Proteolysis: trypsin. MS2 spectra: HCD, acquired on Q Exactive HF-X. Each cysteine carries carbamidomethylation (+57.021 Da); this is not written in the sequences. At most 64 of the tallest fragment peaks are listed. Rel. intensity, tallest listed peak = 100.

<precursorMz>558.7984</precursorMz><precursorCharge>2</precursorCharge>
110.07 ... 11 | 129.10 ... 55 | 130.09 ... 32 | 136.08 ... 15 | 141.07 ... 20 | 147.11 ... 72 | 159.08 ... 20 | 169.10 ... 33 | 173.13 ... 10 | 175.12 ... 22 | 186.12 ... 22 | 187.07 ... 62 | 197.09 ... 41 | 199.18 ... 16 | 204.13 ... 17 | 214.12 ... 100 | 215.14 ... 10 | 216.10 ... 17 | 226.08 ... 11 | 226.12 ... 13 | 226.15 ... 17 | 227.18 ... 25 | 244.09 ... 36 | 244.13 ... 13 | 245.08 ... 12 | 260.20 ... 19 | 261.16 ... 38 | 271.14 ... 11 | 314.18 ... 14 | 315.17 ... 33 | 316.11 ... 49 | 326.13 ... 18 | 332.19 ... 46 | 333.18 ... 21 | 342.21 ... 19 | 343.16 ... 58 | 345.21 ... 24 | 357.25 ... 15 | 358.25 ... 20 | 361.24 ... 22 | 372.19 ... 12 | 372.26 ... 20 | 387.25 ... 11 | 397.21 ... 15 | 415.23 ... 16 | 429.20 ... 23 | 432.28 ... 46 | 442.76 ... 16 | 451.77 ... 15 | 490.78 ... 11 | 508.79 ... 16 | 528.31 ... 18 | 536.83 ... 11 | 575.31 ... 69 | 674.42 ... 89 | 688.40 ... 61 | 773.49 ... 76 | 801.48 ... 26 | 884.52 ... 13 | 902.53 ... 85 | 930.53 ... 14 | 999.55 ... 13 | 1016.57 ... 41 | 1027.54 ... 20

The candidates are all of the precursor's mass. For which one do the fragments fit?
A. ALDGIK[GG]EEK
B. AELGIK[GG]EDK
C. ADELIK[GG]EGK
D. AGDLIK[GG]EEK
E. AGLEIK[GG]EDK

ADELIK[GG]EGK, candidate C. Matches among the b and y ions: 1 for A, 1 for B, 10 for C, 2 for D and 1 for E.

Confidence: 99%
Ion assignments:
147.11  y1
204.13  y2
333.18  y3
575.31  y4
688.40  y5
801.48  y6
930.53  y7
187.07  b2
316.11  b3
429.20  b4
129.10  y1-H2O
130.09  y1-NH3
186.12  y2-H2O
315.17  y3-H2O
1027.54  y8-H2O
159.08  a2